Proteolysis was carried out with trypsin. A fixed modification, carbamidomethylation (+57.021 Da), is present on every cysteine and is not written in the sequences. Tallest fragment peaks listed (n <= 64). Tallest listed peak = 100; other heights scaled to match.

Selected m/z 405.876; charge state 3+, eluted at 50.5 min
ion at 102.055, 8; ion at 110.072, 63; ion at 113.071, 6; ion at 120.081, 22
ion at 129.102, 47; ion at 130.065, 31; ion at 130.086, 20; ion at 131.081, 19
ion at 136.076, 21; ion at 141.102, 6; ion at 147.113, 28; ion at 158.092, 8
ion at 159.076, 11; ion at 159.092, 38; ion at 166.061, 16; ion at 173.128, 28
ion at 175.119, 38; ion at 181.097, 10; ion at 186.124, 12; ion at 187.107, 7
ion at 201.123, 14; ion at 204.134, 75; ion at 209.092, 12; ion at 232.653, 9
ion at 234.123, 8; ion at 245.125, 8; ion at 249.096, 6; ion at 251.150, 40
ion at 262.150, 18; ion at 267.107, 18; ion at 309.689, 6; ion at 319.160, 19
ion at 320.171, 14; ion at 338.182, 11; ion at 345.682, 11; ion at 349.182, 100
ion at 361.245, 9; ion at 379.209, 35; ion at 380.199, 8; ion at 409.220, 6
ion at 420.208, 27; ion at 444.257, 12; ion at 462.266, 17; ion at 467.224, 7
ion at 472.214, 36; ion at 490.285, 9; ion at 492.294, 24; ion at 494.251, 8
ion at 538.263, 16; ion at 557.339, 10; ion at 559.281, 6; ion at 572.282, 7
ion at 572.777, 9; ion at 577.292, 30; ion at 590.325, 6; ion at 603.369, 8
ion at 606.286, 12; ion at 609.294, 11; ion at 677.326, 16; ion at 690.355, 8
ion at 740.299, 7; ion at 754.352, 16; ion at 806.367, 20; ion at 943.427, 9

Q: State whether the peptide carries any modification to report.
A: Yes, the peptide carries oxidation on M5.

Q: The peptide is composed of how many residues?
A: Number of residues: 10.

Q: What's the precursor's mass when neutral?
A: 1214.606 Da, where the mass equals 3 times (m/z − 1.00728).

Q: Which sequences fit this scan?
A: LHQLM[+15.9949]DLSSR, firm, 99%

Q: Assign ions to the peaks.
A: y1 at 175.119; y2 at 262.150; y3 at 349.182; y4 at 462.266; y5 at 577.292; b2 at 251.150; b3 at 379.209; b4 at 492.294; b6 at 754.352; y1-17 at 158.092; y2-17 at 245.125; y4-18 at 444.257; y5-18 at 559.281; b6-64 at 690.355; immonium H at 110.072